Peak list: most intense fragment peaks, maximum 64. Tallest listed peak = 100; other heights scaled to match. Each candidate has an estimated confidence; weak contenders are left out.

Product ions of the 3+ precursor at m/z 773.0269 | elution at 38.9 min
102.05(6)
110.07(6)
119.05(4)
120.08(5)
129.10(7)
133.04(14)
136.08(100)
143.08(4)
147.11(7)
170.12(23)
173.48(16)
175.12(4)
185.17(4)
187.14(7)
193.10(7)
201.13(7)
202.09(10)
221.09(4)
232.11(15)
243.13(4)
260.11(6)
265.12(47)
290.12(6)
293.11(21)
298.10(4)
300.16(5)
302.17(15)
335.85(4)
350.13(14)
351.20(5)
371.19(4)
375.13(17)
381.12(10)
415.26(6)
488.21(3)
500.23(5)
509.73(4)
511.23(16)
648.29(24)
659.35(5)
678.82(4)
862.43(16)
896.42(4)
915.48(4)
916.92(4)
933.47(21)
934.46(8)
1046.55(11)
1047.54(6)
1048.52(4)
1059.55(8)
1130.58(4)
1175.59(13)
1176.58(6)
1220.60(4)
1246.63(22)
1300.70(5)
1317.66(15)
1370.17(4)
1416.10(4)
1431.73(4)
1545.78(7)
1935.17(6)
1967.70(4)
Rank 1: YEGYC[+57.0215]VDLAAEIAK[+86.0368]HC[+57.0215]GFK (strong)
Mods: carbamidomethylation on C5, hydroxyisobutyrylation on K14 and carbamidomethylation on C16
Molecular formula: C103H153N25O32S2
Precursor error: +1.5 ppm
Backbone bonds with an ion: 13 of 18
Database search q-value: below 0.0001
Source protein: Glutamate receptor 2 (Gria2, P23819)
Location: 442-460
Neutral mass: 2316.059 Da
What each peak is:
102.05,Imm-E
110.07,Imm-H
120.08,Imm-F
129.10,y1-H2O
133.04,Imm-C(cam)
136.08,Imm-Y
143.08,AA internal
147.11,y1
193.10,GY-CO internal
221.09,GY internal
232.11,C[+57.0215]V-CO internal
243.13,EI internal
260.11,C[+57.0215]V internal
265.12,a2
293.11,b2
298.10,HC[+57.0215] internal
300.16,DLA internal
350.13,b3
351.20,y3
375.13,C[+57.0215]VD internal
381.12,GYC[+57.0215] internal
511.23,y4
648.29,y5
659.35,y11++
862.43,y6
933.47,y7
1046.55,y8
1175.59,y9
1246.63,y10
1317.66,y11
1545.78,y13

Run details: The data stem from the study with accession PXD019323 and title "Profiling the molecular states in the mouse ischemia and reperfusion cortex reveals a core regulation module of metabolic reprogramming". Material from Mus musculus was analysed. The study examines how lactate accumulating during the ischemia stage of ischemic stroke affects brain injury through protein lysine lactylation. Label-free proteome and lactylproteome profiling compared mouse ischemic cortex from sham mice, mice after 6 h ischemia, and mice after 1.5 h ischemia plus 24 h reperfusion, with three replicates per group. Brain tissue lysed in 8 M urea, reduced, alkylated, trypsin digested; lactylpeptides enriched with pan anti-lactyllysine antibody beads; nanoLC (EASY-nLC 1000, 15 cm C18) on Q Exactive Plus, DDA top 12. Cleavage enzyme: trypsin. Tandem mass spectra were obtained on Q Exactive Plus by means of HCD fragmentation.